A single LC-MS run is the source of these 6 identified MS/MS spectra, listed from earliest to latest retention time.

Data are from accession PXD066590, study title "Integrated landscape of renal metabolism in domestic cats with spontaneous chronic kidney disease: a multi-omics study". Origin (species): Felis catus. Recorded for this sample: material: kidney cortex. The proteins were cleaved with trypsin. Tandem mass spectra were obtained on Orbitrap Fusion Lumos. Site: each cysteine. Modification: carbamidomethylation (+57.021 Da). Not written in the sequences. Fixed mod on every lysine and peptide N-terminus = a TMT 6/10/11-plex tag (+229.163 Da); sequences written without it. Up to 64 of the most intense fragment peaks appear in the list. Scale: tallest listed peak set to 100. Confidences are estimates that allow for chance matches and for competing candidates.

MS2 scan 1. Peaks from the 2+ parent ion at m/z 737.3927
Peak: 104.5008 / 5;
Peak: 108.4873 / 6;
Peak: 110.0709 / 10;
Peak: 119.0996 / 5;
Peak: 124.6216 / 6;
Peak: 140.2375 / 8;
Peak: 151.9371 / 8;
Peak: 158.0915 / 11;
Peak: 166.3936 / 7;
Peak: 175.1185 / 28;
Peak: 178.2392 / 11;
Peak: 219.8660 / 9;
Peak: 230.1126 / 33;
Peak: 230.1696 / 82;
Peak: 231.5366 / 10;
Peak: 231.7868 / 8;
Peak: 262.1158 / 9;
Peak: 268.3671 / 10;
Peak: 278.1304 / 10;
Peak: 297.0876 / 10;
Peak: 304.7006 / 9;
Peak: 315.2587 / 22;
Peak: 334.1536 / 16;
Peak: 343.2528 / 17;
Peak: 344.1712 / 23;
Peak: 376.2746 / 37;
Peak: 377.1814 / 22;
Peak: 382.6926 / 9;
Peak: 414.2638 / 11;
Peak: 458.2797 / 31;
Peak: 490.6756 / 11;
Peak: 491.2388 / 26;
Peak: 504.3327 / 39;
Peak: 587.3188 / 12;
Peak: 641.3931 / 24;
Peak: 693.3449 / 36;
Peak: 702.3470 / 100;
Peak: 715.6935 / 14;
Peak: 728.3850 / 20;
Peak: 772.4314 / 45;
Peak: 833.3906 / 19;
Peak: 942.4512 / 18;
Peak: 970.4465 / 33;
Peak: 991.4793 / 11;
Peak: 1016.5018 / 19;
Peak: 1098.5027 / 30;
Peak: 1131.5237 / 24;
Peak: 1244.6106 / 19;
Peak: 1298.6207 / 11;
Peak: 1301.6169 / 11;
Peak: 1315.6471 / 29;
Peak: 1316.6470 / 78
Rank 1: LDEDMHQK - near certain, 99%
Molecular formula: C57[13C]8H106N14[15N]2O20S
Calculated mass: 1472.7699 Da
Error: +0.6 ppm
Explained intensity: 52%
Order taken from the database: none
Fragment matches:
m/z 376.2746: y_1
m/z 504.3327: y_2
m/z 641.3931: y_3
m/z 772.4314: y_4
m/z 1016.5018: y_6
m/z 1131.5237: y_7
m/z 343.2528: b_1
m/z 458.2797: b_2
m/z 587.3188: b_3
m/z 702.3470: b_4
m/z 833.3906: b_5
m/z 970.4465: b_6
m/z 1098.5027: b_7
m/z 315.2587: a_1
m/z 942.4512: a_6
m/z 728.3850: prec-18^2+
m/z 110.0709: imm H
m/z 230.1696: cleaved tag

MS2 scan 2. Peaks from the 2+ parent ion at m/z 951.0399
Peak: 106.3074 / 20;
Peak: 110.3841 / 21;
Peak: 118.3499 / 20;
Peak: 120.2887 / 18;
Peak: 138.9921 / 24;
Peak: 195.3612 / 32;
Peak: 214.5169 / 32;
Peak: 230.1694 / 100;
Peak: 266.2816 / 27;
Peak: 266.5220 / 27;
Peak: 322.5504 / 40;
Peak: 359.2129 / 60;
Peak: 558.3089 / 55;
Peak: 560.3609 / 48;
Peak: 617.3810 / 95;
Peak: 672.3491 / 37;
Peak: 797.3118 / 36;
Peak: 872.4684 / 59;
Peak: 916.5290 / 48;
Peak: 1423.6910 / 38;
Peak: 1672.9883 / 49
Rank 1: EAGAGGLSIAVEGPSK - very likely, 90%
Molecular formula: C77[13C]8H143N19[15N]2O27
Calculated mass: 1900.0671 Da
Error: -1.0 ppm
Explained intensity: 57%
Order taken from the database: A2-A4, L7-S8, A10-E12, P14-K16
Fragment matches:
m/z 560.3609: y_3
m/z 617.3810: y_4
m/z 916.5290: y_7
m/z 359.2129: b_1
m/z 558.3089: b_4
m/z 672.3491: b_6
m/z 872.4684: b_8
m/z 230.1694: cleaved tag

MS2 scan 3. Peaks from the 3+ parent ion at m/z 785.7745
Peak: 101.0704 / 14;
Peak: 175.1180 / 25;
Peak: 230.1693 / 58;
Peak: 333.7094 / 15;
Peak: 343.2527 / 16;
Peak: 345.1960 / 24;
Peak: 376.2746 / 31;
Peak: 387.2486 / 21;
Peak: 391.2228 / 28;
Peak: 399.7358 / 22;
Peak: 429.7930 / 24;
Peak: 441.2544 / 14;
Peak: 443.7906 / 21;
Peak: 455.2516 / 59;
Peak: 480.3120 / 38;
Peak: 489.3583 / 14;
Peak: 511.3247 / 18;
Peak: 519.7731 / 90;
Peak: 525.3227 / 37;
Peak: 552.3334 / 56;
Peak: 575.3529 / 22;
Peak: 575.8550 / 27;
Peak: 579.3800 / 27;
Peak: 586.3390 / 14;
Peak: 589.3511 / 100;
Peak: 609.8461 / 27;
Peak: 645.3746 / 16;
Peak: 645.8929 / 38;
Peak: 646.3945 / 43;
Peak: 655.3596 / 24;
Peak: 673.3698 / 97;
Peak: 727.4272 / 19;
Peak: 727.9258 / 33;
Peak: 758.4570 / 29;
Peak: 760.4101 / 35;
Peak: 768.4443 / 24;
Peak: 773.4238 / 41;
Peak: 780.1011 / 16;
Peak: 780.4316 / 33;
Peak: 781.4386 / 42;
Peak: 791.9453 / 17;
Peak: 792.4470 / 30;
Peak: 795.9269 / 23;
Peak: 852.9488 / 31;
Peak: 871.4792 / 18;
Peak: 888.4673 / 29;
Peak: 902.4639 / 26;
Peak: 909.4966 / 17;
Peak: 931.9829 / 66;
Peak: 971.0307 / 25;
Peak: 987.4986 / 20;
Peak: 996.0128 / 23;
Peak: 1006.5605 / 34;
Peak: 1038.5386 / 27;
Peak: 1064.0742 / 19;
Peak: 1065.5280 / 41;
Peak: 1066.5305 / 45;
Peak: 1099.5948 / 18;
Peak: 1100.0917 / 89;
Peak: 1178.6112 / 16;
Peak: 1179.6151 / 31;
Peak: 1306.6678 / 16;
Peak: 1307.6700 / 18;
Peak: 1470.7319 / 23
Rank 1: DAKIYQIYEGTAQIQR - near certain, 99%
Molecular formula: C100[13C]8H173N25[15N]2O31
Calculated mass: 2354.3000 Da
Error: +0.7 ppm
Explained intensity: 34%
Order taken from the database: A2-K3, G10-Q15
Fragment matches:
m/z 175.1180: y_1
m/z 773.4238: y_7
m/z 902.4639: y_8
m/z 1065.5280: y_9
m/z 1178.6112: y_10
m/z 1306.6678: y_11
m/z 345.1960: b_1
m/z 387.2486: b_3^2+
m/z 443.7906: b_4^2+
m/z 525.3227: b_5^2+
m/z 589.3511: b_6^2+
m/z 645.8929: b_7^2+
m/z 727.4272: b_8^2+
m/z 791.9453: b_9^2+
m/z 780.1011: prec-17^3+
m/z 101.0704: imm Q
m/z 230.1693: cleaved tag
m/z 646.3945: b_7^2+ isotope
m/z 780.4316: prec-17^3+ isotope
m/z 792.4470: b_9^2+ isotope
m/z 1066.5305: y_9 isotope
m/z 1307.6700: y_11 isotope

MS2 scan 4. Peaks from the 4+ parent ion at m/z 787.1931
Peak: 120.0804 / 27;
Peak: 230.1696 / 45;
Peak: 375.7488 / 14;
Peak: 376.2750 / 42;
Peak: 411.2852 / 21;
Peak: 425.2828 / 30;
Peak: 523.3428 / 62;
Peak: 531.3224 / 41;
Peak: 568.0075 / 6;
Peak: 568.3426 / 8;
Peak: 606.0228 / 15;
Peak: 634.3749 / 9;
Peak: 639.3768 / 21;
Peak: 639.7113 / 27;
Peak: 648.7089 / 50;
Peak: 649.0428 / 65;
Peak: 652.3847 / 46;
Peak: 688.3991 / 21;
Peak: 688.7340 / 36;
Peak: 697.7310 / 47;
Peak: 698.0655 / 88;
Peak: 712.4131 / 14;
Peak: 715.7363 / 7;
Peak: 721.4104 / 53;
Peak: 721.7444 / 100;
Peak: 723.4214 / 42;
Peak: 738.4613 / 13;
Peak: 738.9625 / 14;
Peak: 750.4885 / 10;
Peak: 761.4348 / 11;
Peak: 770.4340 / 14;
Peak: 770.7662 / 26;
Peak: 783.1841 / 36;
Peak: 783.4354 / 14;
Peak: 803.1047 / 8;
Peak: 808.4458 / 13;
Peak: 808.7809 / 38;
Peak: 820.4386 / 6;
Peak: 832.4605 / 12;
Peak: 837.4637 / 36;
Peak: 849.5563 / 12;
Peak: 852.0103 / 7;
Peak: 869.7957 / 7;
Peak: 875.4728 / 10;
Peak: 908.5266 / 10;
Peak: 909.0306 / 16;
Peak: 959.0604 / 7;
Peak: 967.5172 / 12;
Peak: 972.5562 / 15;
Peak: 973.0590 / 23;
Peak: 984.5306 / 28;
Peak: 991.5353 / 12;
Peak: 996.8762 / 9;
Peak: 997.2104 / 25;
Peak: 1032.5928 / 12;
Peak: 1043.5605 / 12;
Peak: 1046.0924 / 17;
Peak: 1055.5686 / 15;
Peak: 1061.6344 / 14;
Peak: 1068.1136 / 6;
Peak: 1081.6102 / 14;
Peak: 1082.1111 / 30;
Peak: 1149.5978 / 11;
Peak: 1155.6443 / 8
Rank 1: YKVPDGKPENQFAFNAEFK - near certain, 99%
Molecular formula: C136[13C]16H229N29[15N]4O38
Calculated mass: 3144.7419 Da
Error: +0.4 ppm
Explained intensity: 73%
Order taken from the database: Y1-K2, P4-D5, G6-K7, P8-E9
Fragment matches:
m/z 376.2750: y_1
m/z 523.3428: y_2
m/z 652.3847: y_3
m/z 723.4214: y_4
m/z 837.4637: y_5
m/z 984.5306: y_6
m/z 1055.5686: y_7
m/z 750.4885: b_2
m/z 375.7488: b_2^2+
m/z 849.5563: b_3
m/z 425.2828: b_3^2+
m/z 1061.6344: b_5
m/z 531.3224: b_5^2+
m/z 738.4613: b_7^2+
m/z 568.0075: b_9^3+
m/z 908.5266: b_10^2+
m/z 606.0228: b_10^3+
m/z 972.5562: b_11^2+
m/z 648.7089: b_11^3+
m/z 1046.0924: b_12^2+
m/z 697.7310: b_12^3+
m/z 1081.6102: b_13^2+
m/z 721.4104: b_13^3+
m/z 770.4340: b_14^3+
m/z 808.4458: b_15^3+
m/z 634.3749: y_3-18
m/z 820.4386: y_5-17
m/z 120.0804: imm F
m/z 230.1696: cleaved tag
m/z 568.3426: b_9^3+ isotope
m/z 649.0428: b_11^3+ isotope
m/z 698.0655: b_12^3+ isotope
m/z 721.7444: b_13^3+ isotope
m/z 738.9625: b_7^2+ isotope
m/z 770.7662: b_14^3+ isotope
m/z 909.0306: b_10^2+ isotope
m/z 973.0590: b_11^2+ isotope
m/z 1082.1111: b_13^2+ isotope

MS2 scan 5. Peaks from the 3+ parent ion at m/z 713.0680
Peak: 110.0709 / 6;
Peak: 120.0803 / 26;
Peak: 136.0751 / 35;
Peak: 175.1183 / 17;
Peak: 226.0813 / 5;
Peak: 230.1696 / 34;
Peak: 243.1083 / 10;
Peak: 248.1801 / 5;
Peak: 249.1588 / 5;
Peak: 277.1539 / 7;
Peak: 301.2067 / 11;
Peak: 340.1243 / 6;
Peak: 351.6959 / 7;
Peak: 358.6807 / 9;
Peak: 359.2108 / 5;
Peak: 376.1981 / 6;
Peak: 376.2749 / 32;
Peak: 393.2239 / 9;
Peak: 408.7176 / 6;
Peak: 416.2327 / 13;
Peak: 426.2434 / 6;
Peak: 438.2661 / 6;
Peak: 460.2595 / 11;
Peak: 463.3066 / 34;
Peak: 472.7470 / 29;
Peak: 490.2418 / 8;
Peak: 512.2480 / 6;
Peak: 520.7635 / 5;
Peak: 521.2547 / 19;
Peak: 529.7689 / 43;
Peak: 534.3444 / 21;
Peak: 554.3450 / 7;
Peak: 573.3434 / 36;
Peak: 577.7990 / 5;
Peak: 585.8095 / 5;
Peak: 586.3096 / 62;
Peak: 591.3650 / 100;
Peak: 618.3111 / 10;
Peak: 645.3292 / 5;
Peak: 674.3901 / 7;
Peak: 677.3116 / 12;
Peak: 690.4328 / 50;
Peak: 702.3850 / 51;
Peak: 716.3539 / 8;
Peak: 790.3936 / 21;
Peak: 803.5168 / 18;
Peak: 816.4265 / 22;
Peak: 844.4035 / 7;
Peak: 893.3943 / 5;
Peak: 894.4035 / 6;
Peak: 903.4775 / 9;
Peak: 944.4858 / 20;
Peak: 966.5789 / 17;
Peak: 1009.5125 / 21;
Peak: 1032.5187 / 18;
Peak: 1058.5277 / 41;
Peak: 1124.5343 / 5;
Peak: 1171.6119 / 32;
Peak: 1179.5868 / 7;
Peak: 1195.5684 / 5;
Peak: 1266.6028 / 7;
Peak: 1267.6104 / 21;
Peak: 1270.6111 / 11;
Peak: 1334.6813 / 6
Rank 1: ETLENQNLYLVGASK - near certain, 99%
Molecular formula: C89[13C]8H159N21[15N]2O30
Calculated mass: 2136.1832 Da
Error: -0.5 ppm
Explained intensity: 54%
Order taken from the database: none
Fragment matches:
m/z 376.2749: y_1
m/z 463.3066: y_2
m/z 534.3444: y_3
m/z 591.3650: y_4
m/z 690.4328: y_5
m/z 803.5168: y_6
m/z 966.5789: y_7
m/z 359.2108: b_1
m/z 460.2595: b_2
m/z 573.3434: b_3
m/z 702.3850: b_4
m/z 816.4265: b_5
m/z 944.4858: b_6
m/z 1058.5277: b_7
m/z 1171.6119: b_8
m/z 1334.6813: b_9
m/z 674.3901: a_4
m/z 243.1083: NQ internal
m/z 249.1588: LY-28 internal
m/z 277.1539: LY internal
m/z 136.0751: imm Y
m/z 230.1696: cleaved tag

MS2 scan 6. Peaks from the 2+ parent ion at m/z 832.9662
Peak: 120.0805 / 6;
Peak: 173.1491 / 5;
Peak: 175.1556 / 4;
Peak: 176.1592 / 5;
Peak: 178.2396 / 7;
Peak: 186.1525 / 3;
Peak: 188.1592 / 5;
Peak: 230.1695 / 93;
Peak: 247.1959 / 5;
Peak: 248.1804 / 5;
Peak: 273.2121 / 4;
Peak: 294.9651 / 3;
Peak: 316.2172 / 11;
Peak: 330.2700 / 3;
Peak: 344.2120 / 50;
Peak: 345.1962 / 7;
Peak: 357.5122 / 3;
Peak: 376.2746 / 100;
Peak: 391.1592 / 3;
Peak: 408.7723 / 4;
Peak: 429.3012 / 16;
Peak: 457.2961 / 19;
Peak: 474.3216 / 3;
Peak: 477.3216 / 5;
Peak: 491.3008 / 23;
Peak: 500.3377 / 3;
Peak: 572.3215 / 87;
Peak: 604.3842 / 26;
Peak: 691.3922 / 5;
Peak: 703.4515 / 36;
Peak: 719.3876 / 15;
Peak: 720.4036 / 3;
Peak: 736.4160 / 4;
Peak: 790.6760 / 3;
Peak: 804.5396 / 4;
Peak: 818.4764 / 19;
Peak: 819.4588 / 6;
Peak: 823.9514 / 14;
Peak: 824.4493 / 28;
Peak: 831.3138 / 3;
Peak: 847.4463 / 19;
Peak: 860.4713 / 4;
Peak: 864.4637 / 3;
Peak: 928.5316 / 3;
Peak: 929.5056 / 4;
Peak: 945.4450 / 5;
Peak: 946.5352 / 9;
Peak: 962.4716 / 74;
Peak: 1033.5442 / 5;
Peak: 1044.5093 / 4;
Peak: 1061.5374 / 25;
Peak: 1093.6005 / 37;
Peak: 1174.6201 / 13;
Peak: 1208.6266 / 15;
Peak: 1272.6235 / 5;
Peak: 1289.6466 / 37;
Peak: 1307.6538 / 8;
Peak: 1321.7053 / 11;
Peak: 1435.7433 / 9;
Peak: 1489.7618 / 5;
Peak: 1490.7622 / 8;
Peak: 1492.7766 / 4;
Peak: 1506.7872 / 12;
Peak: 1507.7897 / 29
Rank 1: NLDFQDVLDK - near certain, 99%
Molecular formula: C69[13C]8H123N15[15N]2O23
Calculated mass: 1663.9187 Da
Error: -0.5 ppm
Explained intensity: 82%
Order taken from the database: none
Fragment matches:
m/z 376.2746: y_1
m/z 491.3008: y_2
m/z 604.3842: y_3
m/z 703.4515: y_4
m/z 818.4764: y_5
m/z 946.5352: y_6
m/z 1093.6005: y_7
m/z 1208.6266: y_8
m/z 1321.7053: y_9
m/z 344.2120: b_1
m/z 457.2961: b_2
m/z 572.3215: b_3
m/z 719.3876: b_4
m/z 847.4463: b_5
m/z 962.4716: b_6
m/z 1061.5374: b_7
m/z 1174.6201: b_8
m/z 1289.6466: b_9
m/z 928.5316: y_6-18
m/z 929.5056: y_6-17
m/z 945.4450: b_6-17
m/z 1044.5093: b_7-17
m/z 1272.6235: b_9-17
m/z 316.2172: a_1
m/z 429.3012: a_2
m/z 691.3922: a_4
m/z 1033.5442: a_7
m/z 823.9514: prec-18^2+
m/z 824.4493: prec-17^2+
m/z 391.1592: DFQ internal
m/z 120.0805: imm F
m/z 230.1695: cleaved tag